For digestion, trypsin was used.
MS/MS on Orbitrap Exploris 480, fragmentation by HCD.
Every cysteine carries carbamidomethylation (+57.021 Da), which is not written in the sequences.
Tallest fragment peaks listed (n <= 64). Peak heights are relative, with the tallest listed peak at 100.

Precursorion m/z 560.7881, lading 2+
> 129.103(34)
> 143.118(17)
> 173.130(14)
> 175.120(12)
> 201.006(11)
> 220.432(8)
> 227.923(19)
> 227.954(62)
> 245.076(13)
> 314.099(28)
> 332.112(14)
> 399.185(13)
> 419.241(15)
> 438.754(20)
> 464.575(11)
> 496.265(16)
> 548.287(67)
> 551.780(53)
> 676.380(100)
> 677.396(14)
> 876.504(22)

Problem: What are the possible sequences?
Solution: EDSIKEIMR
Certainty: near certain, 99%

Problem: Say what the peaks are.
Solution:
175.120 y(1)
419.241 y(3)
548.287 y(4)
676.380 y(5)
876.504 y(7)
438.754 y(7)^2
496.265 y(8)^2
245.076 b(2)
332.112 b(3)
314.099 b(3)-H2O
551.780 prec-H2O^2

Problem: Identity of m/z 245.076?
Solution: The m/z 245.076 peak is b(2), meaning the first 2 residues (ED), charge 1+.

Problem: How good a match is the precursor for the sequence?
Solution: The m/z should be 560.7870 in theory, so the error is +2.0 ppm.

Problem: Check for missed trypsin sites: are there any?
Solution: The enzyme failed to cut after K5, giving a count of 1.

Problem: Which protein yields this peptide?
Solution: Dehydrogenase/reductase SDR family member 4 (LOC101708169, A0AAX6RNX4, Heterocephalus glaber), residues 234 to 242 (not unique: other genes encoding it, 1).